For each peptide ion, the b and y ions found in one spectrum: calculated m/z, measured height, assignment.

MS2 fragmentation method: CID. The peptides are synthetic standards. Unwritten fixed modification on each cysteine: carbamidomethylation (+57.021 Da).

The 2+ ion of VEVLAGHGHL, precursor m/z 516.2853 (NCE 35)
    229.1183 57 = b2
    260.6350 4 = y5^2
    269.1608 7 = y2
    296.1535 4 = y6^2
    326.1823 16 = y3
    328.1867 49 = b3
    352.6956 6 = y7^2
    353.6978 1 = b7^2
    402.2298 90 = y8^2
    441.2708 29 = b4
    450.7379 100 = b9^2
    463.2412 20 = y4
    466.7511 49 = y9^2
    520.2626 2 = y5
    569.3293 4 = b6
    591.2997 97 = y6
    704.3839 68 = y7
    706.3882 10 = b7
    763.4097 5 = b8
    803.4523 74 = y8
    900.4686 10 = b9
    932.4948 4 = y9

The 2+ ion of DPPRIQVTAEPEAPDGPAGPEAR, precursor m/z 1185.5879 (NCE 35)
    754.3842 100 = y8
    1031.0216 7 = y20^2
    1037.5011 7 = y11
    1263.5964 14 = y13
    1501.7645 50 = b14
    1616.7915 14 = b15

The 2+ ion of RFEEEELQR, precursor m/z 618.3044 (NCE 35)
    175.1190 4 = y1
    303.1775 6 = y2
    304.1768 10 = b2
    402.1983 5 = y6^2
    410.6772 3 = b6^2
    416.2616 74 = y3
    433.2194 35 = b3
    467.2193 2 = b7^2
    531.2485 2 = b8^2
    540.2538 5 = y8^2
    545.3042 51 = y4
    562.2620 56 = b4
    674.3468 51 = y5
    691.3046 49 = b5
    803.3893 69 = y6
    820.3472 100 = b6
    932.4319 18 = y7
    933.4312 45 = b7
    1061.4899 44 = b8
    1079.5004 36 = y8

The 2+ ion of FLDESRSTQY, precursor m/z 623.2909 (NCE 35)
    182.0812 3 = y1
    261.1598 23 = b2
    310.1397 9 = y2
    376.1867 15 = b3
    411.1874 4 = y3
    468.7247 7 = b8^2
    493.2147 3 = y8^2
    498.2195 6 = y4
    505.2293 11 = b4
    532.7540 100 = b9^2
    549.7567 5 = y9^2
    592.2613 7 = b5
    654.3206 10 = y5
    741.3526 26 = y6
    748.3624 20 = b6
    835.3945 12 = b7
    870.3952 18 = y7
    936.4421 35 = b8
    985.4221 94 = y8
    1064.5007 26 = b9
    1098.5062 2 = y9

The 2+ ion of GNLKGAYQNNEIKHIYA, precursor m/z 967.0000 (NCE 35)
    470.2722 1 = b5
    503.2613 6 = y4
    541.3093 2 = b6
    631.3562 5 = y5
    704.3726 4 = b7
    744.4403 3 = y6
    760.8782 3 = y13^2
    784.4024 3 = b14^2
    824.9257 5 = y14^2
    832.4312 18 = b8
    840.9445 100 = b15^2
    873.4828 3 = y7
    881.4678 5 = y15^2
    922.4761 50 = b16^2
    946.4741 2 = b9
    987.5258 1 = y8
    1060.5171 2 = b10
    1101.5687 3 = y9
    1189.5596 4 = b11
    1229.6273 2 = y10
    1302.6437 8 = b12
    1392.6907 4 = y11
    1430.7386 11 = b13
    1463.7278 2 = y12
    1520.7493 9 = y13

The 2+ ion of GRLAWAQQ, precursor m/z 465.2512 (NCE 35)
    147.0764 27 = y1
    214.1299 8 = b2
    275.1350 14 = y2
    327.2139 4 = b3
    328.1874 4 = b6^2
    346.1721 40 = y3
    392.2166 20 = b7^2
    398.2510 35 = b4
    532.2514 23 = y4
    584.3303 70 = b5
    603.2885 2 = y5
    655.3674 45 = b6
    716.3726 10 = y6
    783.4260 100 = b7

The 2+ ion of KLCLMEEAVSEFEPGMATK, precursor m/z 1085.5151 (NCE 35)
    450.2381 3 = y4
    515.3010 6 = b4
    598.2868 6 = y11^2
    604.3123 89 = y6
    633.8054 6 = y12^2
    646.3415 11 = b5
    733.3549 20 = y7
    762.8480 6 = y14^2
    775.3841 17 = b6
    783.8625 9 = b13^2
    828.3682 9 = y15^2
    832.3889 6 = b14^2
    860.8997 6 = b15^2
    880.4233 31 = y8
    884.9102 6 = y16^2
    904.4267 17 = b7
    926.4199 11 = b16^2
    961.9385 14 = b17^2
    964.9255 11 = y17^2
    975.4638 34 = b8
    1009.4659 31 = y9
    1012.4623 17 = b18^2
    1021.4676 51 = y18^2
    1074.5322 46 = b9
    1096.4979 77 = y10
    1161.5642 20 = b10
    1195.5664 54 = y11
    1266.6035 40 = y12
    1290.6068 26 = b11
    1395.6461 29 = y13
    1437.6753 26 = b12
    1524.6886 26 = y14
    1566.7179 100 = b13
    1655.7291 17 = y15
    1663.7706 3 = b14
    1720.7921 6 = b15
    1768.8132 14 = y16
    1851.8325 11 = b16
    1922.8696 9 = b17
    1928.8439 6 = y17

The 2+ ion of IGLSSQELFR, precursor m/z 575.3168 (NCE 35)
    171.1128 3 = b2
    175.1190 5 = y1
    284.1969 11 = b3
    322.1874 29 = y2
    371.2289 8 = b4
    390.2060 2 = y6^2
    433.7220 3 = y7^2
    435.2714 17 = y3
    458.2609 3 = b5
    490.2640 41 = y8^2
    518.7747 10 = y9^2
    564.3140 23 = y4
    586.3195 3 = b6
    692.3726 27 = y5
    715.3621 6 = b7
    779.4046 62 = y6
    828.4462 11 = b8
    866.4366 100 = y7
    975.5146 8 = b9
    979.5208 13 = y8
    1036.5422 26 = y9